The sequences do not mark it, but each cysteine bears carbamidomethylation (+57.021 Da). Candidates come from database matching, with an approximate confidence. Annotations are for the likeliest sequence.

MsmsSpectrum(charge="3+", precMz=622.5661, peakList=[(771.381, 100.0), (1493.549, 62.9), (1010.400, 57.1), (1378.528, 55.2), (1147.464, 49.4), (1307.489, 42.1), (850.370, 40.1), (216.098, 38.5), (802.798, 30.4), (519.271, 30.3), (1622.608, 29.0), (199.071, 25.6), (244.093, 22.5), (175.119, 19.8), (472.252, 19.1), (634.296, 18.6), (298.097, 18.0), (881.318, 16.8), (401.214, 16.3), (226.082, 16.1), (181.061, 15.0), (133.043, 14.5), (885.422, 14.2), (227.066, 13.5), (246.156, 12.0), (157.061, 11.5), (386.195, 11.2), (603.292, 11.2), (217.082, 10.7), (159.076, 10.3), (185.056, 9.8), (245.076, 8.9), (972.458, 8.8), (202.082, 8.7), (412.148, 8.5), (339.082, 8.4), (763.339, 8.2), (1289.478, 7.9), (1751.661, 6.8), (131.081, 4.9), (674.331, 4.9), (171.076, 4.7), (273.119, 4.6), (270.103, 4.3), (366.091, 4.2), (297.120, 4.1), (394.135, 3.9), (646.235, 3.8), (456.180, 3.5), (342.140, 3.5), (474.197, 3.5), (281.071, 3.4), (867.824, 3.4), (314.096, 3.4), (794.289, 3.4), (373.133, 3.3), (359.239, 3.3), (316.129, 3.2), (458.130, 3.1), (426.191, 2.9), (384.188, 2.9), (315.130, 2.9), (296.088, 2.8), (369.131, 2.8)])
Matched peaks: 175.119: y1, 246.156: y2, 359.239: y3, 519.271: y4, 634.296: y5, 763.339: y6, 850.370: y7, 1010.400: y8, 1147.464: y9, 1307.489: y10, 1378.528: y11, 1493.549: y12, 1622.608: y13, 244.093: b2, 373.133: b3, 1289.478: y10-H2O, 802.798: y13-H2O++, 226.082: b2-H2O, 227.066: b2-NH3, 216.098: a2, 199.071: internal-SE-H2O, 217.082: internal-SE, 245.076: internal-EN[+0.9840], 270.103: internal-CH-CO, 298.097: internal-CH, 369.131: internal-ACH, 458.130: internal-CHC, 133.043: immonium C(cam)
Rank 1: NEEN[+0.9840]ACHCSEDCLAR
Certainty: highly likely
Also possible: none close
Modified residues: deamidation on N4
Elemental formula: C69H108N24O31S3
Matched intensity: 65%
Bond coverage: 13 of 14
Source protein: Autotaxin (ENPP2, Q13822)
Protein positions: 113-127
Measured neutral mass: 1864.676 Da
Order not fixed by the main ion series: N1-E2

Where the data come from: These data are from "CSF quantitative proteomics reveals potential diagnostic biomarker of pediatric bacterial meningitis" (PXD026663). The specimen is from Homo sapiens. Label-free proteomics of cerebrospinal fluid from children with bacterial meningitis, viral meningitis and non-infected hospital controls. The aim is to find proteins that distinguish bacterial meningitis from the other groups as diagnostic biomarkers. The peptides come from proteins digested with trypsin. The spectra were recorded on Q Exactive. Fragments with a clear isotope pattern were recalculated as singly charged ions.